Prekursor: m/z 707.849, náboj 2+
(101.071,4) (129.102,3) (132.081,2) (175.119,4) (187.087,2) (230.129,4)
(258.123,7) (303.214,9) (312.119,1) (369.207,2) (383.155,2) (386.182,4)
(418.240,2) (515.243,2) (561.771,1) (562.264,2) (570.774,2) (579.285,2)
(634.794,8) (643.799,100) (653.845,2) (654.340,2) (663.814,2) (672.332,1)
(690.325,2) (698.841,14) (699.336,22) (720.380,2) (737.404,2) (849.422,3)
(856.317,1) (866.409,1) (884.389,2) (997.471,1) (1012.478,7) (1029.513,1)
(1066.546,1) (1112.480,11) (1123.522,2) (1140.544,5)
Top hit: AWQYEYRDRK (prob. 0.99)
Monoisotopic mass: 1413.6789 Da
Bonds covered: 7 of 9
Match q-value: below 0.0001
Protein's organism: Akkermansia muciniphila
Observed mass: 1413.683 Da
Order not shown by the fragments: Y4-E5, Y6-R7
Ion assignments:
303.214: y2 +RK
418.240: y3 +D
737.404: y5 +YR
369.207: y5++
1029.513: y7 +YE
579.285: y8++ +Q
672.332: y9++ +W
258.123: b2 +AW
386.182: b3 +Q
1112.480: b8
634.794: b9++ +R
129.102: y1-H2O
720.380: y5-NH3
849.422: y6-NH3
1012.478: y7-NH3
1140.544: y8-NH3
570.774: y8-NH3++
663.814: y9-NH3++
230.129: a2
698.841: precursor-H2O++
699.336: precursor-NH3++
101.071: Imm-Q

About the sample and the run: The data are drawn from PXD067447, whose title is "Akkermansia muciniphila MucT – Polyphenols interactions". organism=Akkermansia muciniphila ATCC BAA-835. Conditions of this sample: strain: MucT (ATCC BAA-835); material: cells; medium: basal medium; treatment: vehicle control; time: 21 h. Digestion of the proteins employed trypsin. The fragmentation method was HCD, and the measurements were made on Orbitrap Exploris 480.